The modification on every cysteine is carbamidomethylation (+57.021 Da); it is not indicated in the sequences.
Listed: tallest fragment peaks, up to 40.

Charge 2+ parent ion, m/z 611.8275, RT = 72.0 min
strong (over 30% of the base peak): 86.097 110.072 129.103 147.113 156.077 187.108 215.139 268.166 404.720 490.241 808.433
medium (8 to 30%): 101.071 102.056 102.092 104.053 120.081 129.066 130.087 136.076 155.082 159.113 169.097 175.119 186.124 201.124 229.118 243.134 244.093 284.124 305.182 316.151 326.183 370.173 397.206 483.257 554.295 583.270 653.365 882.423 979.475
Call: VSVEPGSQIAVH
Estimated confidence: 0.75
Measured neutral mass: 1221.640 Da
Peak identities: 86.097 is immonium L/I, 101.071 is immonium Q, 102.056 is immonium E, 110.072 is immonium H, 155.082 is internal PG, 156.077 is y1, 159.113 is a2, 169.097 is b2-H2O, 187.108 is b2, 201.124 is internal VE-CO, 229.118 is internal VE, 268.166 is b3-H2O, 284.124 is internal EPG, 316.151 is internal SVE, 326.183 is y3, 370.173 is internal PGSQ, 397.206 is b4-H2O, 404.720 is y8(2+), 483.257 is internal PGSQI, 554.295 is internal PGSQIA, 808.433 is y8

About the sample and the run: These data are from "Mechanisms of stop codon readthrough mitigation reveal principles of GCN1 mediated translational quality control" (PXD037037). Organisms in this study: Caenorhabditis elegans and Homo sapiens. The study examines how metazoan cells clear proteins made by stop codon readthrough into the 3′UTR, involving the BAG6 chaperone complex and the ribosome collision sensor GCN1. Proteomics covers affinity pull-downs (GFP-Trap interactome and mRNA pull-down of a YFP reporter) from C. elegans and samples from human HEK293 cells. The digesting enzyme was trypsin. Acquired on Q Exactive HF with HCD.